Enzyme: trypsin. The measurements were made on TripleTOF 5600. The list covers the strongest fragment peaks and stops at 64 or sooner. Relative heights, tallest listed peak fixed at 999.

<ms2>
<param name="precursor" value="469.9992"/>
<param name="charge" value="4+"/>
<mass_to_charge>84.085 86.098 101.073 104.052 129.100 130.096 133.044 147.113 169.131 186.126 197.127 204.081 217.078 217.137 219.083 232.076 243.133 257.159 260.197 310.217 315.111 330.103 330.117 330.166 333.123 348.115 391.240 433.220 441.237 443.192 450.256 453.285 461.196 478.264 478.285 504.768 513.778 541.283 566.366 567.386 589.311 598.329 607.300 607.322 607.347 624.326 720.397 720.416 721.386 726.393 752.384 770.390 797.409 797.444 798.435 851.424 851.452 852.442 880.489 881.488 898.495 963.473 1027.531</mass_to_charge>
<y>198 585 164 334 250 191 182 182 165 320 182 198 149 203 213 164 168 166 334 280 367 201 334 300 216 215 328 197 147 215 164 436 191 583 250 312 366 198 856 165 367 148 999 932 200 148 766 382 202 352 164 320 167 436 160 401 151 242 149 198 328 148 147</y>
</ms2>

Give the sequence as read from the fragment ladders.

For precursor m/z 469.9992 and charge 4+: neutral mass 1875.968 Da.

y-ion ladder, read starting at the C-terminus, from H2O plus a proton (19.018):
y1 147.113: +128.095 = K
y2 260.197: +113.084 = L/I
y3 391.240: +131.043 = M
y4 478.264: +87.024 = S
y5 607.322: +129.058 = E
y6 720.397: +113.075 = L/I
y7 851.424: +131.027 = M
From the last y ion to the intact peptide (MH+): 1025.55 = an open gap

b series | from N-terminus | start H+ (1.007):
b ion 257.159: +256.152 = a gap that could be K + Q
b ion 453.285: +196.126 = a gap that could be P + V
b ion 566.366: +113.081 = L/I
b ion 726.393: +160.027 = C(+57.02)
b ion 797.444: +71.051 = A
b ion 898.495: +101.051 = T

Given the precursor mass, the b ion at 898.495 and the y ion at 851.424 break bonds that are 128.06 apart: Q

Result: <256.152><196.126>LC[Carbamidomethyl]ATQMLESMLK, incomplete where a mass is shown. L = Leu or Ile.

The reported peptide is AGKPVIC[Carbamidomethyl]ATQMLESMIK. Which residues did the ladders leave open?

Gap 256.152 -> AGK (256.154)
Gap 196.126 -> PV (196.121)
Peptide mass: 1875.962 Da (calculated).

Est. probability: 99%
Labelled peaks: 86.098 [imm(L/I)] | 101.073 [a2] | 104.052 [imm(M)] | 133.044 [imm(C(cam))] | 147.113 [y1] | 197.127 [PV internal] | 204.081 [C[Carbamidomethyl]A-CO internal] | 232.076 [C[Carbamidomethyl]A internal] | 243.133 [LE internal] | 257.159 [b3] | 260.197 [y2] | 315.111 [C[Carbamidomethyl]AT-H2O internal] | 330.166 [LES internal] | 333.123 [C[Carbamidomethyl]AT internal] | 391.240 [y3] | 441.237 [b9-NH3 2+] | 453.285 [b5] | 478.264 [y4] | 504.768 [b10-H2O 2+] | 513.778 [b10 2+] | 541.283 [PVIC[Carbamidomethyl]A internal] | 566.366 [b6] | 589.311 [y5-H2O] | 607.322 [y5] | 720.397 [y6] | 726.393 [b7] | 797.444 [b8] | 851.424 [y7] | 898.495 [b9]